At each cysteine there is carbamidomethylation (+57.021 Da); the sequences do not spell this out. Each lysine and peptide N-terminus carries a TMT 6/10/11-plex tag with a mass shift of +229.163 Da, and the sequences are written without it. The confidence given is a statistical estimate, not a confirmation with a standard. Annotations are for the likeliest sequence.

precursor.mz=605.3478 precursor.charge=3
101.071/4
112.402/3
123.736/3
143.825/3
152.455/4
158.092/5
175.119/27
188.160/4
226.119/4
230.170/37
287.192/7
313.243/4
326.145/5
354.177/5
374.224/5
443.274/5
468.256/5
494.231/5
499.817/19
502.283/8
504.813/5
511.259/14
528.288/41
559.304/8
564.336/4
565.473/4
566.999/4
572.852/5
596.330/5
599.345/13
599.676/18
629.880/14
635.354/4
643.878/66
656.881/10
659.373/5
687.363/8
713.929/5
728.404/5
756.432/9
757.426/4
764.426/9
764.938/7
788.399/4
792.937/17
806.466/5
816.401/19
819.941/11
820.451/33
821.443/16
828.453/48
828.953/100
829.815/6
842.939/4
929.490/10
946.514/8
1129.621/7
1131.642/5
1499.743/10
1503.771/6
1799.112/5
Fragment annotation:
  643.878 b8++
  528.288 y5
  230.170 cleaved tag
  175.119 y1
  499.817 y7++
  816.401 b6
  599.676 precursor-NH3+++
  511.259 y5-NH3
  599.345 precursor-H2O+++
  929.490 b7
  656.881 y10++
  764.426 y12++
  756.432 b11++
  502.283 b3
  559.304 b4
  687.363 b5
  287.192 b1
  158.092 y1-NH3
  374.224 b2
  354.177 PAGQ internal
  443.274 y6++
  564.336 y8++
  101.071 immonium Q
  226.119 PAG internal
Match: GSQGQELKPAGQR
P(correct): 99%
Mods: only the fixed ones; Calculated mass: 1813.0212 Da; Explained intensity: 48%; Protein's organism: Gallus gallus; Order taken from the database: P9-G11

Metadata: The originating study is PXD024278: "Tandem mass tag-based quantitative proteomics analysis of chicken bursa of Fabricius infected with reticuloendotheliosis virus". The sample derives from Gallus gallus. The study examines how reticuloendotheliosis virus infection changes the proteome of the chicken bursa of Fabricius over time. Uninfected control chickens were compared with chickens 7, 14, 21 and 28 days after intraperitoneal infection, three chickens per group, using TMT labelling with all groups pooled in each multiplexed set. Sample conditions: strain: specific-pathogen-free chicken; material: bursa of Fabricius; fraction: 5. Cleaved with trypsin. MS/MS on Q Exactive Plus, fragmentation by HCD.